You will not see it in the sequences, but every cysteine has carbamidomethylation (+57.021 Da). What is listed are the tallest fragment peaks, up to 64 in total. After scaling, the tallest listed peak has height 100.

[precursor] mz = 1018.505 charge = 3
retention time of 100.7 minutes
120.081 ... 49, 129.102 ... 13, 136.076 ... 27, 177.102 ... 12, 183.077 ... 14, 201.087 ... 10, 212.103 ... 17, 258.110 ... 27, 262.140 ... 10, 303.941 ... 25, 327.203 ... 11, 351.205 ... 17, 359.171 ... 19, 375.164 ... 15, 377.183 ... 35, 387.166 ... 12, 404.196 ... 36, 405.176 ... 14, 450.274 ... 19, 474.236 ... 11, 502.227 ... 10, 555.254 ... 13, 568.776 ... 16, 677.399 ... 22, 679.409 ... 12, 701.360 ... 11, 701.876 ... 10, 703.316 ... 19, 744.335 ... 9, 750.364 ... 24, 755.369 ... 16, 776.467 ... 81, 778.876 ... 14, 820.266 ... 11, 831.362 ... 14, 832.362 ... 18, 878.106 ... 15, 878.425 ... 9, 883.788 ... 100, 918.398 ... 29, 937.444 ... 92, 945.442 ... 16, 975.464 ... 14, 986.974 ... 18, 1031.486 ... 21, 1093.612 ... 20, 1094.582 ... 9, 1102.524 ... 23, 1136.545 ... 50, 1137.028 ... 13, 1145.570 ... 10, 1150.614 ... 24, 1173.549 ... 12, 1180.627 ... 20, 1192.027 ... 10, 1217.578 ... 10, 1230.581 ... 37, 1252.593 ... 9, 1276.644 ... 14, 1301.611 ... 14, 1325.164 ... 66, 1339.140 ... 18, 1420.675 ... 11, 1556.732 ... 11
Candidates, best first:
1. EAGFPPGVVNIVPGYGPTAGAAISSHMDVDK (0.99)
Backbone bonds with an ion: 18 of 30; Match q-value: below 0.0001; From protein: Aldehyde dehydrogenase 1A1 (Aldh1a1, P24549)
Annotated peaks: 120.081: imm. F, 129.102: y1-H2O, 136.076: imm. Y, 183.077: b2-H2O, 201.087: b2, 258.110: b3, 262.140: y2, 327.203: VNI internal, 351.205: PPGV internal, 375.164: PGYG internal, 377.183: a4, 387.166: b4-H2O, 405.176: b4, 450.274: PPGVV internal, 474.236: a5, 502.227: b5, 744.335: y6, 750.364: y15²⁺, 755.369: b8, 778.876: y16²⁺, 831.362: y7, 918.398: y8, 937.444: y19²⁺, 986.974: y20²⁺, 1031.486: y9, 1102.524: y10, 1173.549: y11, 1180.627: b12, 1230.581: y12, 1276.644: y26²⁺, 1301.611: y13, 1325.164: y27²⁺, 1556.732: y16

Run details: The biological material was derived from Mus musculus. Recorded for this sample: genotype: wild type; health: healthy. Proteolysis: trypsin. Acquisition details: instrument Q Exactive HF-X, fragmentation HCD.